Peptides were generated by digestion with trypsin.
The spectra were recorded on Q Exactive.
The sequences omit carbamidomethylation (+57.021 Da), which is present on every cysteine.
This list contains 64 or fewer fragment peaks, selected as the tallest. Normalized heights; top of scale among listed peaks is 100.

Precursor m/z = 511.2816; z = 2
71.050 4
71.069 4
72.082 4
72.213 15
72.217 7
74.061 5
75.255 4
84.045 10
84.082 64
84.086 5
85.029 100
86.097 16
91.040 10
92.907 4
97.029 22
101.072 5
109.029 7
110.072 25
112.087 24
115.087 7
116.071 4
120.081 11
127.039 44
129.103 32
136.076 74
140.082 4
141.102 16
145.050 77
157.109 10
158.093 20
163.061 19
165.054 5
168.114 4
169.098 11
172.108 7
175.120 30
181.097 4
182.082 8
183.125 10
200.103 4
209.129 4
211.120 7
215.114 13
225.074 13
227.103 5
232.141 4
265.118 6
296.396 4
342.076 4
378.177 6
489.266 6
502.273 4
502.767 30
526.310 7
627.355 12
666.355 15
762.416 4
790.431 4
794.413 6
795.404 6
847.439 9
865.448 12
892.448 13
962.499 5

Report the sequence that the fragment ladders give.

Precursor m/z = 511.2816, charge = 2+, neutral mass = 1020.549 Da.

With water plus a proton (19.018) as the starting point, the y ladder from the C-terminus reads:
y1 175.120: +156.102 = R
y2 232.141: +57.021 = G
y(n) 666.355: +434.214 = a gap, not read here
y(n) 794.413: +128.058 = Q
y(n) 865.448: +71.035 = A
From the final y ion to the full peptide (MH+): 156.11 = R

Stepping through the b ions from the N-terminus, beginning from a proton (1.007):
b(n) 526.310: +525.303 = a gap, not read here
b(n) 627.355: +101.045 = T
b(n) 847.439: +220.084 = a gap that could be G + Y
Final b -> MH+ less water: 156.11 = R

b 526.310 plus y 666.355 differs from the neutral mass plus two protons by 170.10 = a gap that could be A + V, or G + L/I
b 627.355 plus y 232.141 differs from the neutral mass plus two protons by 163.07 = Y

These singly charged ions give only part of the sequence: RAQ[170.10 Da]TYGR.

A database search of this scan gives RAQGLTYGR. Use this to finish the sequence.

GL accounts for the 170.10 gap (calc. 170.106).
The peptide's calculated mass is 1020.546 Da.

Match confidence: 99%
Annotated peaks: 74.061 -> immonium T, 84.045 -> immonium Q-17, 86.097 -> immonium L/I, 101.072 -> immonium Q, 112.087 -> immonium R-17, 136.076 -> immonium Y, 157.109 -> y1-18, 158.093 -> y1-17, 175.120 -> y1, 211.120 -> b2-17, 215.114 -> y2-17, 232.141 -> y2, 378.177 -> y3-17, 502.273 -> precursor-18^2, 502.767 -> precursor-17^2, 526.310 -> b5, 627.355 -> b6, 666.355 -> y6, 794.413 -> y7, 847.439 -> b8, 865.448 -> y8